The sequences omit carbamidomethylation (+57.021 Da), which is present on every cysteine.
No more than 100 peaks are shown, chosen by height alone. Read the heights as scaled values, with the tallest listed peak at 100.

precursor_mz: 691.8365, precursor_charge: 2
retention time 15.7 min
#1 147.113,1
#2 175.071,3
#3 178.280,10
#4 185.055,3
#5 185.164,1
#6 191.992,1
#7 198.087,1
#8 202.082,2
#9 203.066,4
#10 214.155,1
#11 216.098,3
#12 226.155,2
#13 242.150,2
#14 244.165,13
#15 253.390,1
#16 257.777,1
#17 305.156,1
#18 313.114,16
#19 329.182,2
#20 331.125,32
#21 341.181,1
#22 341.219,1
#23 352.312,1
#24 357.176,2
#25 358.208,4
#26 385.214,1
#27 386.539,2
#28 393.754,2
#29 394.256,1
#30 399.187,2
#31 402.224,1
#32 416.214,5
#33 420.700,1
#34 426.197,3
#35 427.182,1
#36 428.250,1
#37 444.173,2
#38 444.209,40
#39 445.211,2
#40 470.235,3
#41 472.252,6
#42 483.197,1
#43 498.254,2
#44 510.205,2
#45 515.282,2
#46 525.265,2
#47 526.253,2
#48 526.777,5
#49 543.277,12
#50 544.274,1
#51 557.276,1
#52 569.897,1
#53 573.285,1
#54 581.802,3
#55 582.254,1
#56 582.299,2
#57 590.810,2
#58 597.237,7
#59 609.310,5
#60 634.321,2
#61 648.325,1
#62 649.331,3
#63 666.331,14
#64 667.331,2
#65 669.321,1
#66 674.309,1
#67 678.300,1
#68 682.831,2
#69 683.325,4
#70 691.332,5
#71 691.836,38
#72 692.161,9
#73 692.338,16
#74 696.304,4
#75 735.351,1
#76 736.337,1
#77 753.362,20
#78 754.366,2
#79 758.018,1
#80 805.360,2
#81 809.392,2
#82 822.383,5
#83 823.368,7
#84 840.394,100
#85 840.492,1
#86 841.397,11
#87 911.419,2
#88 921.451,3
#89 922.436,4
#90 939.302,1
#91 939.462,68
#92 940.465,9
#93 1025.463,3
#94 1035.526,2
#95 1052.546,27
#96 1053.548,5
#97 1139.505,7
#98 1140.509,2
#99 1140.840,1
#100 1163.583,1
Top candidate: DSQLVSSGHNNPK, 99%
Elemental formula: C56H91N19O22; Calculated monoisotopic mass: 1381.6586 Da; Precursor error: -0.1 ppm; Protein match: AF4/FMR2 family member 3 (AFF3, P51826); Organism: Homo sapiens; Order taken from the database: none
Fragment annotation:
m/z 147.113: y1
m/z 175.071: a2
m/z 185.055: b2-H2O
m/z 198.087: internal SQ-H2O
m/z 203.066: b2
m/z 214.155: internal QL-CO
m/z 216.098: internal SQ
m/z 226.155: y2-H2O
m/z 242.150: internal QL
m/z 244.165: y2
m/z 313.114: b3-H2O
m/z 329.182: internal SQL
m/z 331.125: b3
m/z 341.181: y3-NH3
m/z 341.219: internal QLV
m/z 358.208: y3
m/z 416.214: a4
m/z 420.700: y8++
m/z 426.197: b4-H2O
m/z 427.182: b4-NH3
m/z 428.250: internal SQLV
m/z 444.209: b4
m/z 445.211: b4 M+1
m/z 470.235: y9++
m/z 472.252: y4
m/z 515.282: a5
m/z 525.265: b5-H2O
m/z 526.253: b5-NH3
m/z 526.777: y10++
m/z 543.277: b5
m/z 581.802: y11-H2O++
m/z 582.299: y11-H2O++ M+1
m/z 590.810: y11++
m/z 609.310: y5
m/z 634.321: y12++
m/z 666.331: y6
m/z 667.331: y6 M+1
m/z 682.831: p-H2O++
m/z 683.325: p-NH3++
m/z 691.836: p++
m/z 692.338: p++ M+1
m/z 735.351: y7-H2O
m/z 736.337: y7-NH3
m/z 753.362: y7
m/z 754.366: y7 M+1
m/z 822.383: y8-H2O
m/z 823.368: y8-NH3
m/z 840.394: y8
m/z 841.397: y8 M+1
m/z 911.419: b9
m/z 921.451: y9-H2O
m/z 922.436: y9-NH3
m/z 939.462: y9
m/z 940.465: y9 M+1
m/z 1025.463: b10
m/z 1035.526: y10-NH3
m/z 1052.546: y10
m/z 1053.548: y10 M+1
m/z 1139.505: b11
m/z 1140.509: b11 M+1
m/z 1163.583: y11-NH3

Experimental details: The study's record names Homo sapiens and Mus musculus. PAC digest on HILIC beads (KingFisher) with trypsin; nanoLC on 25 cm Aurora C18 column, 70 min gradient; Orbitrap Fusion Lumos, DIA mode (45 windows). enzyme=trypsin. Spectra were acquired by HCD fragmentation; the instrument was Orbitrap Fusion Lumos.